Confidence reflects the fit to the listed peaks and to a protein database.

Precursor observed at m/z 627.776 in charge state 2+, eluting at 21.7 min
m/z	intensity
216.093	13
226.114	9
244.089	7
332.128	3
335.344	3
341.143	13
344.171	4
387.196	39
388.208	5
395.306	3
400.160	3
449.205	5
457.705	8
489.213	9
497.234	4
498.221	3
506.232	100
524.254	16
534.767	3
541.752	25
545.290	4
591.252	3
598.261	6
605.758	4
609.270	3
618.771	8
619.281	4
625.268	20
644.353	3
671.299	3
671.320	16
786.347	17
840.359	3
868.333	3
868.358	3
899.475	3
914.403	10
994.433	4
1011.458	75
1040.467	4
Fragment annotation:
* 387.20 = y3
* 524.25 = y4
* 671.32 = y5
* 786.35 = y6
* 914.40 = y7
* 457.71 = y7 2+
* 1011.46 = y8
* 506.23 = y8 2+
* 541.75 = y9 2+
* 244.09 = b2
* 341.14 = b3
* 868.36 = b7
* 994.43 = y8-NH3
* 216.09 = a2
* 840.36 = a7
* 618.77 = parent-H2O 2+
* 400.16 = internal DFH
* 625.27 = internal PQDFH
Putative peptide: [Carbamidomethyl]-DAPQDFHPDR
Est. probability: 0.85
Modifications: carbamidomethylation on the N-terminus; Calculated monoisotopic mass: 1253.5425 Da; Bond coverage: 7 of 9; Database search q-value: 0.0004; Organism: Homo sapiens; Observed mass: 1253.537 Da; Stretches of unproven order: P8-R10

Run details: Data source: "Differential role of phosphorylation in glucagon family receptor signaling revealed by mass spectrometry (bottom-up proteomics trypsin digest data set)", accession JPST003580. The sample was obtained from Homo sapiens. Experimental condition: strain: FreeStyle 293-F; material: cells; treatment: vehicle (DMSO); time: 10 min. Peptides were generated by digestion with trypsin.